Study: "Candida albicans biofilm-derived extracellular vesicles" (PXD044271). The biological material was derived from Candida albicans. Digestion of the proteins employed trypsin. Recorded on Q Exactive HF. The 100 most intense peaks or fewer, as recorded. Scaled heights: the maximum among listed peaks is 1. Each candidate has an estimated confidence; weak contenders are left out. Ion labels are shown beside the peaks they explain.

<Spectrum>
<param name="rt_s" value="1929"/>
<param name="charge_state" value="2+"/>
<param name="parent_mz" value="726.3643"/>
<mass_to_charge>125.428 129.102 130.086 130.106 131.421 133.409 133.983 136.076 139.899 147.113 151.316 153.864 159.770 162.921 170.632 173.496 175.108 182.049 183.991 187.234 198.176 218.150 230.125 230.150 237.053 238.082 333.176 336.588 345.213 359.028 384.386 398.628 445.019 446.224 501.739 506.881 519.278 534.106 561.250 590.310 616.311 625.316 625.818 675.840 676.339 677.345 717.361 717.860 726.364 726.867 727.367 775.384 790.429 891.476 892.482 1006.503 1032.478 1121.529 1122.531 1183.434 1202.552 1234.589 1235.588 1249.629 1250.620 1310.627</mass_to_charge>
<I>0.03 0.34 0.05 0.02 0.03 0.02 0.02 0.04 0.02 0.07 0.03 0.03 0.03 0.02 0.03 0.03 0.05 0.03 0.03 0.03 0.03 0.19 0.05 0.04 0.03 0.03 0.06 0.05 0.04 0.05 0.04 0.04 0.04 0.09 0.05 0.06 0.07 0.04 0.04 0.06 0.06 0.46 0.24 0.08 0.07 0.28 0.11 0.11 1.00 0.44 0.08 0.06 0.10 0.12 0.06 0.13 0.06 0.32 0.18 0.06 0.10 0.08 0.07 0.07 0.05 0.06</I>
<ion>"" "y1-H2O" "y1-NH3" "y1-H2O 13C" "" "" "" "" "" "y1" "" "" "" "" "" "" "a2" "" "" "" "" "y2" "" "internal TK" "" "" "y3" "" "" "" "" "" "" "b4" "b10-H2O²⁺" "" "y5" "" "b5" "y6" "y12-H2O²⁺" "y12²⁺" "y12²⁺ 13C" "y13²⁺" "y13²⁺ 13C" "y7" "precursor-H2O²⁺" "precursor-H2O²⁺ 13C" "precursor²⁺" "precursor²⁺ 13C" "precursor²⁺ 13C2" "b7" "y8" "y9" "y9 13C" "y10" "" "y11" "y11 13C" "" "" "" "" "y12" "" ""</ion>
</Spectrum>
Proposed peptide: TTKDDTISASVDAK
How sure: very strong
Calculated mass: 1450.7151 Da; Mass error: -0.7 ppm; Intensity explained: 79%; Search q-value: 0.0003; Protein: Mitochondrial outer membrane protein porin (POR1, P83781); Residues: 47-60; Taxon: Candida albicans; Order not shown by the fragments: S10-V11